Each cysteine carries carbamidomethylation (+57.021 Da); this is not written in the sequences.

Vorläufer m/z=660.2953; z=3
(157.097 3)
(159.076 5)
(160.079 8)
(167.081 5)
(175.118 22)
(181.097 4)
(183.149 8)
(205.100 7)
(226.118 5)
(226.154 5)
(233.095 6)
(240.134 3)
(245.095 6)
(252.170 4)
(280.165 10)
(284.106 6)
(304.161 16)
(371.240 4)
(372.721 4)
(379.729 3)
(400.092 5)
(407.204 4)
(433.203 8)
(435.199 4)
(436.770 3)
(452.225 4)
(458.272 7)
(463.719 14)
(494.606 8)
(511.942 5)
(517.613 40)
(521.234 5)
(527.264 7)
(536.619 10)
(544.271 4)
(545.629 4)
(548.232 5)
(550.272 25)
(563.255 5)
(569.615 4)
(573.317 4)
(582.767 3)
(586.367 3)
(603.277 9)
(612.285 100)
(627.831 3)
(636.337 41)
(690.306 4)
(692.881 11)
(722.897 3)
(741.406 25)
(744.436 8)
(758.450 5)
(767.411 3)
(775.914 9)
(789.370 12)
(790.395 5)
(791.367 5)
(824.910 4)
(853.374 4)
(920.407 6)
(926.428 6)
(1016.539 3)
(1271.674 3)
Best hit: MTS(ph)PIGS(ph)GSEKSAKSPVR
Chance of being right: 95%
Modified residues: phosphorylation on S3 and phosphorylation on S7 | Theoretical neutral mass: 1977.8632 Da | Matched intensity: 29% | Bond coverage: 9 of 17 | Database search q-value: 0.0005 | Protein: Neurofilament protein (NF220, Q25388) | Position in protein: 715-732 | Precursor neutral mass: 1977.864 Da
Explained peaks:
175.12	y(1)
205.10	a(2)
233.10	b(2)
371.24	y(3)
372.72	y(7)^2
400.09	b(3)
436.77	y(8)^2
458.27	y(4)
527.26	y(15)^3
573.32	y(11)^2
586.37	y(5)
636.34	y(13)-H3PO4^2
692.88	y(14)-H3PO4^2
741.41	y(15)-H3PO4^2
744.44	y(7)
790.40	y(15)^2
824.91	y(16)-H3PO4^2
1271.67	y(13)-H3PO4

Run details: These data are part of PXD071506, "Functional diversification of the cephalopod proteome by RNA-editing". Species listed for the study: Homo sapiens and Doryteuthis pealeii. Digest: trypsin. Spectra were acquired by HCD fragmentation; the instrument was Orbitrap Exploris 480.